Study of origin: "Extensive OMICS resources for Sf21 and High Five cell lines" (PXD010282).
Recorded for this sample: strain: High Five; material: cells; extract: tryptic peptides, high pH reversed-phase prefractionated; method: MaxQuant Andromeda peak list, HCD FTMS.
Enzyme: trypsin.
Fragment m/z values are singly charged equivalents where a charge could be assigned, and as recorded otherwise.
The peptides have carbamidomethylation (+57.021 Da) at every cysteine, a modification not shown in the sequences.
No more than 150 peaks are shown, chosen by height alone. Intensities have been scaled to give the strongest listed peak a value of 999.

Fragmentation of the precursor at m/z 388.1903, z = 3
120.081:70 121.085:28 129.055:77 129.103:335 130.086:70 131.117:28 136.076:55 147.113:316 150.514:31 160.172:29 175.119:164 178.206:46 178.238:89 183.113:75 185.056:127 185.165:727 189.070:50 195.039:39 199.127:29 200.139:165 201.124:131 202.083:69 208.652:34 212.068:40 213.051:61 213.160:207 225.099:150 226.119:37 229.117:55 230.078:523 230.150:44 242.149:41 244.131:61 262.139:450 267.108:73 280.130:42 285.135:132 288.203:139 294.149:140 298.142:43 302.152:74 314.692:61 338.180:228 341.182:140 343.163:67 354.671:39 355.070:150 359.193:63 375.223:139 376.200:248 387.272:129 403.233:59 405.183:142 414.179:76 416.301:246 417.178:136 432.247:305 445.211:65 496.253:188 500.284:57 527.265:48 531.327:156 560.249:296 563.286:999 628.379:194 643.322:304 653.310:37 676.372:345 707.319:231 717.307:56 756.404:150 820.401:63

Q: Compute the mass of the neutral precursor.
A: 1161.549 Da, i.e. (m/z − 1.00728) × 3.

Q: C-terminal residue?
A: K (lysine).

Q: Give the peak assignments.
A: immonium F (120.081), y1-H2O (129.103), y1-NH3 (130.086), y1 (147.113), a2 (201.124), b2 (229.117), y2-CH4SO (230.150), y2 (294.149), b3 (343.163), y3-CH4SO (359.193), y3-H2O (405.183), y4-CH4SO (496.253), y4 (560.249), y5-CH4SO (643.322), y5 (707.319), y6-CH4SO (756.404), y6 (820.401)

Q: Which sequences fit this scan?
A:
1) LDNLFHEM[Oxidation]K (99%)

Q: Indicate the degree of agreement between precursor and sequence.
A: Since the calculated m/z is 388.1902, the error works out to +0.2 ppm.

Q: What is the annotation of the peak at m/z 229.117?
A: Ion b2 is the peak at m/z 229.117: the first 2 residues (LD), charge 1+.